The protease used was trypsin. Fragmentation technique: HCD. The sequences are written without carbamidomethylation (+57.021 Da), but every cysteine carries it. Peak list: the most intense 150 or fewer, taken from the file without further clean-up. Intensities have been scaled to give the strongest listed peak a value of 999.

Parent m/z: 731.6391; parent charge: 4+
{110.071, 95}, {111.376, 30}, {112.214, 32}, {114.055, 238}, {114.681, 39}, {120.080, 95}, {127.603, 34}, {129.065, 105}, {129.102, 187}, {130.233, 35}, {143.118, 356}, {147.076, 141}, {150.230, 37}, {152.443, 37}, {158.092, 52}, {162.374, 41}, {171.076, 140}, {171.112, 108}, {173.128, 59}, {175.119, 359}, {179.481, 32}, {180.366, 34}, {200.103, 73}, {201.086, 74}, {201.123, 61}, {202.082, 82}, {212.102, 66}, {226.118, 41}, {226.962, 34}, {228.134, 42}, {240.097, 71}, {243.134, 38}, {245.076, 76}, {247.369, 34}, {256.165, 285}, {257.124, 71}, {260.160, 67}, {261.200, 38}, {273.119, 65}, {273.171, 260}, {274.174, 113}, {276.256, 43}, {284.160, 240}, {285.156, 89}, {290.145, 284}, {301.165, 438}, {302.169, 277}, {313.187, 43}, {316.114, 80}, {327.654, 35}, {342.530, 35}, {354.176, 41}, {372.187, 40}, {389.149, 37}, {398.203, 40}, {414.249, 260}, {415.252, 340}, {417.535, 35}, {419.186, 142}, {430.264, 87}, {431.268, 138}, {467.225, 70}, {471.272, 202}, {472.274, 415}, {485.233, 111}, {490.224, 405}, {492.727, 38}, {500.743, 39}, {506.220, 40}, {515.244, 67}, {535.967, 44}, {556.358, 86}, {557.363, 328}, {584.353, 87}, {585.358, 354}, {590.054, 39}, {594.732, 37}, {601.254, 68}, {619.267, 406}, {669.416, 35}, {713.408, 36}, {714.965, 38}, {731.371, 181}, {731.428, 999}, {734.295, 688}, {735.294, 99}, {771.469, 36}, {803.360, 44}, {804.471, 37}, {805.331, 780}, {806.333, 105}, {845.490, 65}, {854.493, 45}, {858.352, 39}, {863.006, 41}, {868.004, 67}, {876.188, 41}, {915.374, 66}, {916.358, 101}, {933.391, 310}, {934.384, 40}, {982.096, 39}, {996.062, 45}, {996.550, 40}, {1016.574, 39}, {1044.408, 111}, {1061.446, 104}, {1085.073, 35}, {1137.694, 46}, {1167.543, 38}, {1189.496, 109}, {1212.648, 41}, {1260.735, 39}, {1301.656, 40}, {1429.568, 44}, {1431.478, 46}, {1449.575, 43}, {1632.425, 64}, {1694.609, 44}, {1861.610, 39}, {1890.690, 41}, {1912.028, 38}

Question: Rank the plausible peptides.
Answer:
  (+42.01)-AGLNSLEAVKRKIQALQQQADEAEDR - 99%

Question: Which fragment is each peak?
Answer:
y7 805.331
y6 734.295
y5 619.267
y4 490.224
y1 175.119
internal GL-28 143.118
y8 933.391
a3 256.165
y2 290.145
b3 284.160
b1 114.055
y3 419.186
b2 171.076
b5 485.233
y10 1189.496
internal GL 171.112
y7 M+1 806.333
y9 1061.446
y8-17 916.358
y6 M+1 735.294
internal GLN 285.156
internal NS 202.082
internal ADE 316.114
internal DE 245.076
internal EA 201.086
internal QA 200.103
internal QQ 257.124
b5-18 467.225
y5-18 601.254
y8-18 915.374
y2-17 273.119
internal SL 201.123
internal SL-28 173.128
y1-17 158.092
b18^2 996.062
internal IQA 313.187
internal LN 228.134
b4 398.203
internal GLNS 372.187
internal LE 243.134

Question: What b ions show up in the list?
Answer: b1, b2, b3, b4, b5 and b18.

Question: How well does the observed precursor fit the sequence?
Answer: Against the calculated m/z of 731.6363, the error is +3.9 ppm.

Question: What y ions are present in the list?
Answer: y1, y2, y3, y4, y5, y6, y7, y8, y9 and y10.